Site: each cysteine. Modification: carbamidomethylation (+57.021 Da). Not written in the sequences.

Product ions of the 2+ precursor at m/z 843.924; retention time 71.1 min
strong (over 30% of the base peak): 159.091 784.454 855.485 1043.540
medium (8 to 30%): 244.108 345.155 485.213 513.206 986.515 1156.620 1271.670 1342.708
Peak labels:
mz,ion
159.091,imm(W)
244.108,int. GW
345.155,b3
513.206,b5-H2O
784.454,y7
855.485,y8
986.515,y9
1043.540,y10
1156.620,y11
1271.670,y12
1342.708,y13
Proposed sequence: TGWADLGMAPWLAAAR
Confidence: 90%
Elemental formula: C77H115N21O20S; Calculated monoisotopic mass: 1685.8348 Da; Protein match: Cobyric acid synthase (cobQ, A0A0H3C8A6); Location: 215-230; Neutral mass: 1685.833 Da; Residues the ladder does not order: T1-W3, P10-R16

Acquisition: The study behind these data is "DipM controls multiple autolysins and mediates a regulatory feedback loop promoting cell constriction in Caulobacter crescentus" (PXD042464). The sample was prepared from Caulobacter vibrioides. Experimental condition: strain: NA1000 derivative; material: cells; extract: anti-FLAG co-immunoprecipitation after formaldehyde crosslinking. Protein digestion was performed with trypsin. Peptides were fragmented with HCD and the spectra were recorded on Q Exactive Plus.